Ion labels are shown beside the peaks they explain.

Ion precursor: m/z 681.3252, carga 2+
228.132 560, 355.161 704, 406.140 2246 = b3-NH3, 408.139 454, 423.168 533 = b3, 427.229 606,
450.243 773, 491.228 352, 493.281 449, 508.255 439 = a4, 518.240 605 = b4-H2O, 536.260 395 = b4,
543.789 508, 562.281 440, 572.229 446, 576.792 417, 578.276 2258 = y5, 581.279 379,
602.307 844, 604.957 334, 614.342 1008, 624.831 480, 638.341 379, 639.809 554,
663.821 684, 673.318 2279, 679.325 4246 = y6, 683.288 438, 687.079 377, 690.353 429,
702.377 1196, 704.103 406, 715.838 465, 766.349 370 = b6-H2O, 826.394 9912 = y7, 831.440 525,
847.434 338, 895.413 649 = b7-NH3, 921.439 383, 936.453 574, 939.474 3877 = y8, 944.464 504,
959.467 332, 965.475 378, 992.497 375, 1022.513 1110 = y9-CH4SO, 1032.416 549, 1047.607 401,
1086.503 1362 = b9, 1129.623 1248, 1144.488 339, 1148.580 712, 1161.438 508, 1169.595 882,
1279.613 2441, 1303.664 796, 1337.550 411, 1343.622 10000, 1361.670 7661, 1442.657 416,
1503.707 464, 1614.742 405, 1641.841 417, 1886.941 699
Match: QFM(ox)IFTQSSEK
Confidence: 99%
Elemental formula: C60H92N14O20S
Intensity explained: 37%
Bond coverage: 5 of 10
Protein's organism: Homo sapiens

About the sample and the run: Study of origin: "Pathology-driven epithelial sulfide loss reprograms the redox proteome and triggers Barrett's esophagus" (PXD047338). Derived from Homo sapiens. Proteins were digested with trypsin. Acquired on timsTOF Pro 2.